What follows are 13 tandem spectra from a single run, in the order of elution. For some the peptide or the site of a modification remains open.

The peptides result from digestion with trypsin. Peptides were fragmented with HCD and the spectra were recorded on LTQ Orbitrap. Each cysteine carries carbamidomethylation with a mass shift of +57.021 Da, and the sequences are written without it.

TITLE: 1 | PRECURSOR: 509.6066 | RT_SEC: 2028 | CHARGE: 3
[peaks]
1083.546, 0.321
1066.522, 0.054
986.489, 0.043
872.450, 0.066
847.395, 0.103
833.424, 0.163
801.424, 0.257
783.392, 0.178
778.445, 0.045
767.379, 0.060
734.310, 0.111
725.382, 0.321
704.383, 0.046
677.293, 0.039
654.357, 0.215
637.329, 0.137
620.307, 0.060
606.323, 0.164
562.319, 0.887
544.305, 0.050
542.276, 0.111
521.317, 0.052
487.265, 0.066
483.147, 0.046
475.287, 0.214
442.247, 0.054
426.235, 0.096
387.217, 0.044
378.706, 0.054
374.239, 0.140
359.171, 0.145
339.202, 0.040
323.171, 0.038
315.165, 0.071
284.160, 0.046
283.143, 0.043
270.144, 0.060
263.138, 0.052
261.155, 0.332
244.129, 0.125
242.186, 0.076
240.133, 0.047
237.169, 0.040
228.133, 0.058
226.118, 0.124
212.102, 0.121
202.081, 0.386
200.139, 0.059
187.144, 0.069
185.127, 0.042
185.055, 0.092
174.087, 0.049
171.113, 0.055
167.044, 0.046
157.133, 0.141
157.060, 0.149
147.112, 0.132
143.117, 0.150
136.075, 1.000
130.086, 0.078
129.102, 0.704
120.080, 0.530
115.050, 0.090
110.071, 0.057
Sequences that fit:
1. SNIKPNFYSTLNK selected as M+1 [near certain, 99%]
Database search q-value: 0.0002 | Observed mass: 1525.798 Da (M+1 peak) | Residues whose order the peaks leave open: S1-N2
Fragment annotation:
136.075,imm. Y
562.319,y5
129.102,y1-H2O
120.080,imm. F
202.081,b2
261.155,y2
1083.546,y9
725.382,y6
801.424,b7
654.357,b6
475.287,y4
606.323,y10++
359.171,int. PNF
374.239,y3
637.329,b6-NH3
147.112,y1
244.129,y2-NH3
212.102,int. PN
542.276,y9++
426.235,b4-NH3
185.055,b2-NH3
130.086,y1-NH3
242.186,int. IK
315.165,b3
487.265,int. KPNF
872.450,y7
200.139,int. NI-CO
228.133,int. NI
442.247,y11+++
1066.522,y9-NH3
544.305,y5-H2O
174.087,a2
986.489,y8

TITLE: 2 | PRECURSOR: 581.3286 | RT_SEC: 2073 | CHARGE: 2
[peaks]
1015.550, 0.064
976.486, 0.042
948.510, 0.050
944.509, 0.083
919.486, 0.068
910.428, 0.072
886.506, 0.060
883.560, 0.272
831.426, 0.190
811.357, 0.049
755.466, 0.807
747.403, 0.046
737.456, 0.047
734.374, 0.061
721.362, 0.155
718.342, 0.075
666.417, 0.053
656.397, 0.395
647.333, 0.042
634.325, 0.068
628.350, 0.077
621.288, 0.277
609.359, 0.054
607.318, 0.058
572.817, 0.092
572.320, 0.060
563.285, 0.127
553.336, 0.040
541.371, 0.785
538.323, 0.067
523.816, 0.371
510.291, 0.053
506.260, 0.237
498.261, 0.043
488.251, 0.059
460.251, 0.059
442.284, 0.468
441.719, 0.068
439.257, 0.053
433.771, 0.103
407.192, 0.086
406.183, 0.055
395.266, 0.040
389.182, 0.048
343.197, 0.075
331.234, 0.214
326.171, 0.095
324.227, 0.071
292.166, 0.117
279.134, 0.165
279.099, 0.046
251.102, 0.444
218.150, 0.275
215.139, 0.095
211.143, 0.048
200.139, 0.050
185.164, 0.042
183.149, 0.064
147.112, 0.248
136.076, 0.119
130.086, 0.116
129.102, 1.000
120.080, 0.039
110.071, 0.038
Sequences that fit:
1. DYKVN[Deamidated]PILAK [near certain, 99%]
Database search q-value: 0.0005 | Observed mass: 1160.643 Da | Residues whose order the peaks leave open: none
Fragment annotation:
129.102,y1-H2O
755.466,y7
541.371,y5
442.284,y8++
251.102,a2
656.397,y6
523.816,y9++
621.288,b5
218.150,y2
883.560,y8
147.112,y1
506.260,b4
331.234,y3
831.426,b7
136.076,imm. Y
292.166,int. YK
130.086,y1-NH3
433.771,y8-NH3++
326.171,int. N[Deamidated]PI
572.817,precursor-NH3++
407.192,b3
944.509,b8
718.342,b6
343.197,int. KVN[Deamidated]
324.227,int. PIL
183.149,int. PI-CO
1015.550,b9
572.320,precursor-H2O++
488.251,b4-H2O
439.257,int. N[Deamidated]PIL
200.139,y2-H2O
211.143,int. PI
389.182,b3-H2O
279.099,b2
395.266,int. PILA

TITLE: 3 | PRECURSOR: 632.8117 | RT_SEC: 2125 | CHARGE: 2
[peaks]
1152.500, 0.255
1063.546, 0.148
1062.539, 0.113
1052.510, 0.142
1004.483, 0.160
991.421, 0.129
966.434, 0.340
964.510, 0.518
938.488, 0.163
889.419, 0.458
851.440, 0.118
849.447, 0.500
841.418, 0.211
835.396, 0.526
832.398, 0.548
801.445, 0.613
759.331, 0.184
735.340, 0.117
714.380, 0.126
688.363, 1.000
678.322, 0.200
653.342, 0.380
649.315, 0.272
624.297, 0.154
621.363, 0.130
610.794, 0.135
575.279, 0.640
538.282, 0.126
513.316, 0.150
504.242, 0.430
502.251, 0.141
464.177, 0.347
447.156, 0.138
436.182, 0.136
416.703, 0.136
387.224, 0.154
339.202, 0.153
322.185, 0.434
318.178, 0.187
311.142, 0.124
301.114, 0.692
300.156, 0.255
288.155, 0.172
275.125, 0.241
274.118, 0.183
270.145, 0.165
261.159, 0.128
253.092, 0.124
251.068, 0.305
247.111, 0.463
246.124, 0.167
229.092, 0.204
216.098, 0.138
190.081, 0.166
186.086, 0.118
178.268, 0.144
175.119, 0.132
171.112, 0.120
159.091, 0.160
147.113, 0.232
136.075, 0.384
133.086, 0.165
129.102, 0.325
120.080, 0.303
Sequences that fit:
1. N[Deamidated]GQYILAGEGNK [very likely, 95%]
Observed mass: 1263.609 Da | Residues whose order the peaks leave open: N1-Q3, G8-E9
Fragment annotation:
688.363,y7
301.114,b3
575.279,y6
801.445,y8
964.510,y9
504.242,y5
136.075,imm. Y
464.177,b4
129.102,y1-H2O
147.113,y1
318.178,y3
624.297,precursor-NH3++
447.156,b4-NH3
436.182,a4
261.159,y2

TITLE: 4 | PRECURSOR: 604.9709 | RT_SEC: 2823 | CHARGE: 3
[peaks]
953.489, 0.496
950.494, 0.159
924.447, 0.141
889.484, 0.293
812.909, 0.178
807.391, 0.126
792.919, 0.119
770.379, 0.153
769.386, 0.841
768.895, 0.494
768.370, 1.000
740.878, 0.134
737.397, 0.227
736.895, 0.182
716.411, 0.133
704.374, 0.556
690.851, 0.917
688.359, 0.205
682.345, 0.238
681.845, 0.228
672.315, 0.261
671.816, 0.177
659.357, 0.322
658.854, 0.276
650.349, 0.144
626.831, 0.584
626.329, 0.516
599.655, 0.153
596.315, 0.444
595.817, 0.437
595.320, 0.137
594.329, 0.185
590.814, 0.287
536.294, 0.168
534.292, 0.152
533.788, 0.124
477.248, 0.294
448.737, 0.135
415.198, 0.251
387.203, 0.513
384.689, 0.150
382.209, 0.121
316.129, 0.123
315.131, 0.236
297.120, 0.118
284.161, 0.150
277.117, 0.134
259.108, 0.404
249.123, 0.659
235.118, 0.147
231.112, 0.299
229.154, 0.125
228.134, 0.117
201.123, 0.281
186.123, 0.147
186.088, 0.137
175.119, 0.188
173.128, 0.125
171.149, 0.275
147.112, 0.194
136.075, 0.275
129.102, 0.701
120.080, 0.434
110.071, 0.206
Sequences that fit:
1. EFGVEANIGKP[Oxidation]M[Oxidation]VAYR [likely, 70%]
Observed mass: 1811.891 Da
Fragment annotation:
768.370,y6
690.851,y12++
249.123,a2
626.831,y11++ 13C
704.374,y6-CH4SO
626.329,y11++
953.489,y8
768.895,y14++
120.080,imm. F
259.108,b2-H2O
659.357,y12-CH4SO++ 13C
477.248,y8++
889.484,y8-CH4SO
590.814,y10++
658.854,y12-CH4SO++
136.075,imm. Y
415.198,b4-H2O
682.345,y12-H2O++ 13C
315.131,int. EAN
681.845,y12-H2O++
737.397,y14-CH4SO++ 13C
175.119,y1
594.329,y11-CH4SO++
736.895,y14-CH4SO++
534.292,y9++ 13C
384.689,y6++
186.123,int. GK
186.088,int. AN
448.737,y7++
277.117,b2
533.788,y9++
316.129,b3-H2O
297.120,int. EAN-H2O
228.134,int. NI

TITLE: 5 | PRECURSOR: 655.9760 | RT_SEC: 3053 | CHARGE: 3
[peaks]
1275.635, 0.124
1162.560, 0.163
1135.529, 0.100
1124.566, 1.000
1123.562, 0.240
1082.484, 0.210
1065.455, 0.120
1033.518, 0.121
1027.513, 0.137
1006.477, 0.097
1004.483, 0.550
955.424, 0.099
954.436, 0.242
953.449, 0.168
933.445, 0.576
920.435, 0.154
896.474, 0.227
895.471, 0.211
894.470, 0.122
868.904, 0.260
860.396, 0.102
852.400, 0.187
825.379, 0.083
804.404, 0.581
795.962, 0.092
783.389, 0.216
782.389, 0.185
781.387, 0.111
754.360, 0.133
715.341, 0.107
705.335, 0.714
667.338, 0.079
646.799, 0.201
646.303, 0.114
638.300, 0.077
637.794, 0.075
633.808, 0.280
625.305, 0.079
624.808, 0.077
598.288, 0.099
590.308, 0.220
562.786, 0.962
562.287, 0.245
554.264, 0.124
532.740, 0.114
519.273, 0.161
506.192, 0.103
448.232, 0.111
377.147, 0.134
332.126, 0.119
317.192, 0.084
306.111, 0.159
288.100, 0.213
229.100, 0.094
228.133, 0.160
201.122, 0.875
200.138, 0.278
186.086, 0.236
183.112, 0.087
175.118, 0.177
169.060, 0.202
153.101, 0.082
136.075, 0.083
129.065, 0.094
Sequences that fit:
1. DIDNTMIELDGTENKEK selected as M+1 [likely, 80%]
Observed mass: 1964.906 Da (M+1 peak)
Fragment annotation:
201.122,a2
868.904,y15++
1162.560,y10
920.435,y8
754.360,y13++
1275.635,y11
1033.518,y9
860.396,y15-NH3++

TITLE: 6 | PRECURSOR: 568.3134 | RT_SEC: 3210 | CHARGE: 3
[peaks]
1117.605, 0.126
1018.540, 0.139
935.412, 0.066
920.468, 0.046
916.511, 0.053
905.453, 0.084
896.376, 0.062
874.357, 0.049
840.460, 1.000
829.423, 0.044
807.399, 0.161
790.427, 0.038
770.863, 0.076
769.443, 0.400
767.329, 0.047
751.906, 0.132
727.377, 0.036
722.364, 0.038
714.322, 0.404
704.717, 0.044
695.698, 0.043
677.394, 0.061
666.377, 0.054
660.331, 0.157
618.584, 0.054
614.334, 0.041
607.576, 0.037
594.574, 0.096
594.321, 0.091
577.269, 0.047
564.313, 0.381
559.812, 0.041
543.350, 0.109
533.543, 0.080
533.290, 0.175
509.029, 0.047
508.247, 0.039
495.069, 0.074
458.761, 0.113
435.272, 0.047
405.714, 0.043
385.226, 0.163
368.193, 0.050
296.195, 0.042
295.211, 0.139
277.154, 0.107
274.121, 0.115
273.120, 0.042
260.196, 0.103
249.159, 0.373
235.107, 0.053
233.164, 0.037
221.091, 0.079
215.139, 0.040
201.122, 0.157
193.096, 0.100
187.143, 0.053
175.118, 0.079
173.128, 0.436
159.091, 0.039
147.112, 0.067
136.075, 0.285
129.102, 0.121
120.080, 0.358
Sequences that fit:
1. SLGNTIVLN[Deamidated]ATDKDIK [very likely, 90%]
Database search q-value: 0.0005 | Observed mass: 1701.918 Da | Residues whose order the peaks leave open: S1-L2, G3-N4, T5-I6, A10-D14
Fragment annotation:
173.128,a2
201.122,b2
1018.540,y9
751.906,y14++
1117.605,y10
129.102,y1-H2O
260.196,y2
905.453,y8
147.112,y1
666.377,y12++
790.427,y7
722.364,b14++

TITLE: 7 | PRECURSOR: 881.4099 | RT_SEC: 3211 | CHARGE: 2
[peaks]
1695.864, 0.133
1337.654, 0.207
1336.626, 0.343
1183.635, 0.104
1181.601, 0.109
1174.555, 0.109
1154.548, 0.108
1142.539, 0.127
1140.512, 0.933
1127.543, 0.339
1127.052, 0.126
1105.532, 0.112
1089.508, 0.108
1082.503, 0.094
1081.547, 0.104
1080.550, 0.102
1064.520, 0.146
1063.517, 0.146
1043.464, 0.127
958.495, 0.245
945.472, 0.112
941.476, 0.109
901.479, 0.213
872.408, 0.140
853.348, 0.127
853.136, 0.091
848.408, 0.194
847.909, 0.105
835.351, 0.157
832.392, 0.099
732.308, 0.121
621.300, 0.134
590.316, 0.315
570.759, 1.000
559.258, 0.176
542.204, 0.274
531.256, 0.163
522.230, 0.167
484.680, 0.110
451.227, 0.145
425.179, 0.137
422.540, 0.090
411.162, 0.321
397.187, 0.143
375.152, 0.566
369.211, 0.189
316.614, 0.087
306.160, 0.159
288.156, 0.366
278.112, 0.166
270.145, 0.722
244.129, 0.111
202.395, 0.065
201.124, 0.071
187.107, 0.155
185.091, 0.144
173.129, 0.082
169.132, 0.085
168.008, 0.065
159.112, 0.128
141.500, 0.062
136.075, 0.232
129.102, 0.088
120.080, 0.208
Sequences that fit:
1. GGYFPVPPVDSSHDMR selected as M+1 [very likely, 85%]
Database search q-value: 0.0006 | Observed mass: 1760.805 Da (M+1 peak) | Residues whose order the peaks leave open: G1-Y3, P8-D10, S11-D14, M15-R16
Fragment annotation:
570.759,y10++
1140.512,y10
1336.626,y12
136.075,imm. Y
120.080,imm. F
522.230,b5
278.112,b3
306.160,y2
397.187,a4
872.408,precursor-NH3++
425.179,b4
621.300,b6
1043.464,y9
732.308,y6

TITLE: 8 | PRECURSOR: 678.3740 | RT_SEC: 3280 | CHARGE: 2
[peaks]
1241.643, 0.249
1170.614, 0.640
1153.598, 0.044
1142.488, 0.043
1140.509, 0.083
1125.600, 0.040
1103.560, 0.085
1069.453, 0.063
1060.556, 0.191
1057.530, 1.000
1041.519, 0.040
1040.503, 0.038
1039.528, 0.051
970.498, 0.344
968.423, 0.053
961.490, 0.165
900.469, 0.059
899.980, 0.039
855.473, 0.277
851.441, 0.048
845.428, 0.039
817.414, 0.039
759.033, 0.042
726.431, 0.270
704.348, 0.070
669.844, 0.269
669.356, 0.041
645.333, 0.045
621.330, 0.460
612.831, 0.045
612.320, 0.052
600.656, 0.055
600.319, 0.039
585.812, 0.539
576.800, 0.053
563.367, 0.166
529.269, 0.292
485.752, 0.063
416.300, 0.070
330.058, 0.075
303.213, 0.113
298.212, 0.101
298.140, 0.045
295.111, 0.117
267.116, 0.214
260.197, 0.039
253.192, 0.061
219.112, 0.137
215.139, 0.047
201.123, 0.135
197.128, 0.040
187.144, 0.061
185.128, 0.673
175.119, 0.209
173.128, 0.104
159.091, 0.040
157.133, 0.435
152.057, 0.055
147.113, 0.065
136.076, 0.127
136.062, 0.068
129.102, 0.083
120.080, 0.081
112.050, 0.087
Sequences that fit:
1. IALSDEYFIKR selected as M+1 [near certain, 99%]
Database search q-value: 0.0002 | Observed mass: 1354.733 Da (M+1 peak) | Residues whose order the peaks leave open: none
Fragment annotation:
1057.530,y8
185.128,b2
1170.614,y9
585.812,y9++
621.330,y10++
157.133,a2
970.498,y7
529.269,y8++
855.473,y6
726.431,y5
1241.643,y10
175.119,y1
563.367,y4
201.123,int. LS
136.076,imm. Y
303.213,y2
173.128,int. LS-CO
298.212,b3
120.080,imm. F
416.300,y3
485.752,y7++
576.800,y9-H2O++
612.320,y10-H2O++
1039.528,y8-H2O
1153.598,y9-NH3
669.356,precursor-NH3++
1040.503,y8-NH3

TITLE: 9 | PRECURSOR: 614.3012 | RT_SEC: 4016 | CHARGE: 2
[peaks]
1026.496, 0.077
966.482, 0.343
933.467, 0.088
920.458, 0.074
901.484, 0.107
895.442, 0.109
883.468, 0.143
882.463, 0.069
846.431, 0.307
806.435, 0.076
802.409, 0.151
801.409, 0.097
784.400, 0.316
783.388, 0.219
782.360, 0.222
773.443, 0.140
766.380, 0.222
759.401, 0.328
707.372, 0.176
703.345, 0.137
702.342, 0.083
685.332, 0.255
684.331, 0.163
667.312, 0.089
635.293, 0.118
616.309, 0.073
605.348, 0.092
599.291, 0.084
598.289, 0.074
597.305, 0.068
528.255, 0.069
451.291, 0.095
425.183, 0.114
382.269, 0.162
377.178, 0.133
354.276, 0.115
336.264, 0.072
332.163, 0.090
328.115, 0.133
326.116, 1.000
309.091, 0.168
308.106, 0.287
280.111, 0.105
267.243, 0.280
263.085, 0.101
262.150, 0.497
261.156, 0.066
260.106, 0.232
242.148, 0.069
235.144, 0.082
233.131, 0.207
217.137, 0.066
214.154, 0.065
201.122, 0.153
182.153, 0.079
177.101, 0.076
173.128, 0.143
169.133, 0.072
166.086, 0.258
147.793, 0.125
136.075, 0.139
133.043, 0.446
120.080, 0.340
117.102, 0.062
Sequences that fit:
1. SLMIFGQGSMR selected as M+1 [toss-up, 50%]
Observed mass: 1226.588 Da (M+1 peak)
Fragment annotation:
120.080,imm. F
782.360,y7
201.122,b2
173.128,a2
635.293,y6
895.442,y8
332.163,b3
1026.496,y9

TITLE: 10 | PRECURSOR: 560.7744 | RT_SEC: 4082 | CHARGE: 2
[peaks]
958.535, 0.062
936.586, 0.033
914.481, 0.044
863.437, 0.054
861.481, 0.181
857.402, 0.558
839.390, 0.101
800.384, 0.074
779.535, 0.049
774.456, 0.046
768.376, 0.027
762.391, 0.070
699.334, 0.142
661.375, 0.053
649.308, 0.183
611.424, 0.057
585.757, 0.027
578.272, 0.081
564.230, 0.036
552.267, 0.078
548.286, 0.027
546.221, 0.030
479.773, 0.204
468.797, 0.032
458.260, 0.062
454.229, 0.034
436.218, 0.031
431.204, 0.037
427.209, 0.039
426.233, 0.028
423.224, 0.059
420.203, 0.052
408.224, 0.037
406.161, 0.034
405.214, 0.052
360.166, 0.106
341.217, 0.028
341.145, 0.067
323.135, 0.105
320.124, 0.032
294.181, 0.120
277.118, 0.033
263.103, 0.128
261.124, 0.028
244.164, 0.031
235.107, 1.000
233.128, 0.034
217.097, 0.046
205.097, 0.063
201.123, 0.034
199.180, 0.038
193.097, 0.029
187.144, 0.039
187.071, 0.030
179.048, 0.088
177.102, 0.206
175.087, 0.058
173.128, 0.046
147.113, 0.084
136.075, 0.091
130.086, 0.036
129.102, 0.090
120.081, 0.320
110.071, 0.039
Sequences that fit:
1. EGATLAFAHGF [near certain, 98%]
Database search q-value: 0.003 | Observed mass: 1119.534 Da | Residues whose order the peaks leave open: E1-G2, H9-F11
Fragment annotation:
120.081,imm. F
649.308,y6
360.166,y3
578.272,y5
552.267,precursor-NH3++
762.391,y7
341.145,b4-H2O
205.097,y2-H2O
863.437,y8
110.071,imm. H
427.209,int. AFAH
431.204,y4
454.229,b5-H2O
187.071,b2

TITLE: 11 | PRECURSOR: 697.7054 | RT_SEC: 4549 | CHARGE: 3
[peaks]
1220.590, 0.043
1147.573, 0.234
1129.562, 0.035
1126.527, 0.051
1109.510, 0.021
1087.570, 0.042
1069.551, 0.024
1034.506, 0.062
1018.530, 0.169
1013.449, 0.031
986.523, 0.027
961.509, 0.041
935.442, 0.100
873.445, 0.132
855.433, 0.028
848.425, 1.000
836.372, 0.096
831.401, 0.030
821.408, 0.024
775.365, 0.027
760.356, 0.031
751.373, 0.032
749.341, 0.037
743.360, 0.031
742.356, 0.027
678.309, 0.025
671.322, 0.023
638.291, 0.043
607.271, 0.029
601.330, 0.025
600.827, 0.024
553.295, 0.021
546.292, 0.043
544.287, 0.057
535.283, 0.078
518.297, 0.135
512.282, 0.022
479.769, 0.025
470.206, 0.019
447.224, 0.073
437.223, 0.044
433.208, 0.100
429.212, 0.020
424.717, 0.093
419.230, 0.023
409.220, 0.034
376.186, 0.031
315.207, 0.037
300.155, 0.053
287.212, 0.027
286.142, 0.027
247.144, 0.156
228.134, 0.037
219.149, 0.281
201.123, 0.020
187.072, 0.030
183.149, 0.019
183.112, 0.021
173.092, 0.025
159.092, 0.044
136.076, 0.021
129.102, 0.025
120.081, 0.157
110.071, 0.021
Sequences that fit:
1. EAGVFHHLITLPTYHTAAL [very likely, 85%]
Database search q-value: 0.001 | Observed mass: 2090.094 Da | Residues whose order the peaks leave open: E1-L8, P12-Y14, H15-L19
Fragment annotation:
120.081,imm. F
873.445,y8
535.283,y10-H2O++
544.287,y10++
437.223,y8++
1087.570,y10
760.356,b7-H2O
855.433,y8-H2O
986.523,y9
173.092,a2
601.330,y11++ 13C
1069.551,y10-H2O
600.827,y11++
512.282,y5
136.076,imm. Y
553.295,b10++
110.071,imm. H

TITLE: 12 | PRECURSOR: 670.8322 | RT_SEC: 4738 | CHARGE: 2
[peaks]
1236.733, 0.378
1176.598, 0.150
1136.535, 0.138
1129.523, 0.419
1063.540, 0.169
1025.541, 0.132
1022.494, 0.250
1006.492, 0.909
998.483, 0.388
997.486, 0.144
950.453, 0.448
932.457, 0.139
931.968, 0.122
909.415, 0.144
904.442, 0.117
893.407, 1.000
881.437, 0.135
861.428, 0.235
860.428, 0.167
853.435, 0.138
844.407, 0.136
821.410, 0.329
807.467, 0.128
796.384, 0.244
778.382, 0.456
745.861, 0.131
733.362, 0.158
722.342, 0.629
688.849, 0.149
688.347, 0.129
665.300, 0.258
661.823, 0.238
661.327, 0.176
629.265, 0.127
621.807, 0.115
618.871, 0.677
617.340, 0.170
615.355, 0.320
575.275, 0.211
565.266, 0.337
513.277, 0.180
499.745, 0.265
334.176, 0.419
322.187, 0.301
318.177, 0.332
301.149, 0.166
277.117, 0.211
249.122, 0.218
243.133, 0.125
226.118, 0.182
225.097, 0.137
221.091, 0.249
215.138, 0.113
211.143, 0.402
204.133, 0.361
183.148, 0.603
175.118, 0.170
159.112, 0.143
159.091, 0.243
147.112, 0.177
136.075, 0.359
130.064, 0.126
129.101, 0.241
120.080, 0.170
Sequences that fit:
1. EFIEVFAEEAR selected as M+1 [near certain, 99%]
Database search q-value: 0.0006 | Observed mass: 1339.650 Da (M+1 peak) | Residues whose order the peaks leave open: E1-F2, A7-A10
Fragment annotation:
722.342,y6
950.453,y8
821.410,y7
661.823,precursor-H2O++ 13C
249.122,a2
277.117,b2
575.275,y5
661.327,precursor-H2O++
175.118,y1
120.080,imm. F
1063.540,y9

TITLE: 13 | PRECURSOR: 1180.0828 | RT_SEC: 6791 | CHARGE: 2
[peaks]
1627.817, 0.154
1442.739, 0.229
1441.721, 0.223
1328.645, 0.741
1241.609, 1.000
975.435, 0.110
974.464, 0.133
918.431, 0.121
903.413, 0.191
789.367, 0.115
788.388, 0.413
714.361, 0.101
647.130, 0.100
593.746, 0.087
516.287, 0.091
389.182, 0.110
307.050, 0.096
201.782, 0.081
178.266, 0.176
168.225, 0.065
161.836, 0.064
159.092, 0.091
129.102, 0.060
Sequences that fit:
1. AISMISEWLSPAVAN[Deamidated]GENLEAR [very likely, 90%]
Observed mass: 2358.151 Da | Residues whose order the peaks leave open: A1-I5, S6-E7, P11-V13, G16-R22
Fragment annotation:
1241.609,y12
1328.645,y13
788.388,y7
1441.721,y14
903.413,y8
1627.817,y15
974.464,y9
918.431,b8
714.361,b7-H2O
516.287,b5
159.092,imm. W